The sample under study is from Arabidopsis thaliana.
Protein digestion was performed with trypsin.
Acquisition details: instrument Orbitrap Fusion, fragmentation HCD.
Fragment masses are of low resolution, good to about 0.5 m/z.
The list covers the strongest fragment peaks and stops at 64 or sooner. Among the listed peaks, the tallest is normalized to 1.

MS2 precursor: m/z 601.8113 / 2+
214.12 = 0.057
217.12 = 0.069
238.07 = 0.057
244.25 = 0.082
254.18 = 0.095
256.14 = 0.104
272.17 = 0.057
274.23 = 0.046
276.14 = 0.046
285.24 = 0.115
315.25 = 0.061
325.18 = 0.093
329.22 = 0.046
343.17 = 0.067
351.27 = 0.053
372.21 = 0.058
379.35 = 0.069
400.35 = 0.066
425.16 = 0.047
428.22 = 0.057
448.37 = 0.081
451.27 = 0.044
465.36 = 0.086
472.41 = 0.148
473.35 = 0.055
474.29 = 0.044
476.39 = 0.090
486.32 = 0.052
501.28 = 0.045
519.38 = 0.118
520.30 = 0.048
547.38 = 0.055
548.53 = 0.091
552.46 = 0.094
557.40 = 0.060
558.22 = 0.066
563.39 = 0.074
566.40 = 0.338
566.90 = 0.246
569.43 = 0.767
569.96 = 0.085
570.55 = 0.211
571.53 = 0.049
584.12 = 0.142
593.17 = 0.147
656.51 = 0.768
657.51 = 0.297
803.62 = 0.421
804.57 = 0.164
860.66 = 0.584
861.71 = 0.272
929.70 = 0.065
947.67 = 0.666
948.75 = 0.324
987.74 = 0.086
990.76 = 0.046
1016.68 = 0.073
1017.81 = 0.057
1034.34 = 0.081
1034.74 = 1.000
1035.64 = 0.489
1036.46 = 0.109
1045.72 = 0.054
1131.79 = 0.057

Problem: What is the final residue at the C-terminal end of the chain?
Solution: It is arginine (R).

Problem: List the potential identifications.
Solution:
#1 APSSGFSPPVTR | high

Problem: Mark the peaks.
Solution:
m/z 472.41: y4+
m/z 569.43: y5+
m/z 656.51: y6+
m/z 803.62: y7+
m/z 860.66: y8+
m/z 947.67: y9+
m/z 1034.74: y10+
m/z 1131.79: y11+
m/z 566.40: y11++
m/z 256.14: b3+
m/z 343.17: b4+
m/z 400.35: b5+
m/z 547.38: b6+
m/z 552.46: y5-NH3+
m/z 929.70: y9-H2O+
m/z 465.36: y9-H2O++
m/z 1016.68: y10-H2O+
m/z 325.18: b4-H2O+
m/z 315.25: a4+
m/z 519.38: a6+
m/z 593.17: p-H2O++
m/z 473.35: y4+ 13C
m/z 657.51: y6+ 13C
m/z 804.57: y7+ 13C
m/z 861.71: y8+ 13C
m/z 948.75: y9+ 13C
m/z 1017.81: y10-H2O+ 13C
m/z 1035.64: y10+ 13C

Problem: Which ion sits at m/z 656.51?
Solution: Assignment for m/z 656.51: y6+, i.e. the last 6 residues (SPPVTR), charge 1+.

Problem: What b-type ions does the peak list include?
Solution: b3, b4, b5 and b6.